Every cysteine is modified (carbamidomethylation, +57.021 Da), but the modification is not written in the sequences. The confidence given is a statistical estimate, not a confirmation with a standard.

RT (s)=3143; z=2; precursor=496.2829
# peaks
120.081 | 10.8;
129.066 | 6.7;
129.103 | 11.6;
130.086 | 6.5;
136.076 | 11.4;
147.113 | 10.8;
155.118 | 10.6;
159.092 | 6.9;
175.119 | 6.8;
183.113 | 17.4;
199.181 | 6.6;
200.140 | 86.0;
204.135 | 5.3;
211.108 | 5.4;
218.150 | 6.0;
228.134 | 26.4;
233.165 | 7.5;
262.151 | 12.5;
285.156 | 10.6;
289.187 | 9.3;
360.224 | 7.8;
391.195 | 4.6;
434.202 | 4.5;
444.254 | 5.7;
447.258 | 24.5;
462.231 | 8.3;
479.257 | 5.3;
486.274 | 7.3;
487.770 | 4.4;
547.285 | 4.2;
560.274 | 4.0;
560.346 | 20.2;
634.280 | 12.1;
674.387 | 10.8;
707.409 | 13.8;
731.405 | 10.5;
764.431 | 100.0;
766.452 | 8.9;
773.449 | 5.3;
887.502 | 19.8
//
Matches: {"NLGFISAAAK": 0.99}
Modified residues: none | Error: +1.4 ppm | Explained intensity: 64% | Cleavages seen: 8 of 9 | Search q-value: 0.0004 | Measured neutral mass: 990.551 Da | Residues the ladder does not order: N1-L2
Matched peaks:
ion	m/z
imm F	120.081
y1-H2O	129.103
y1-NH3	130.086
y1	147.113
a2	200.140
b2-NH3	211.108
y2	218.150
b2	228.134
b3	285.156
y3	289.187
y4	360.224
y5	447.258
parent-NH3++	487.770
y6	560.346
y7	707.409
y8	764.431

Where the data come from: Protease used: trypsin. Precursors were fragmented using HCD; instrument: Q Exactive.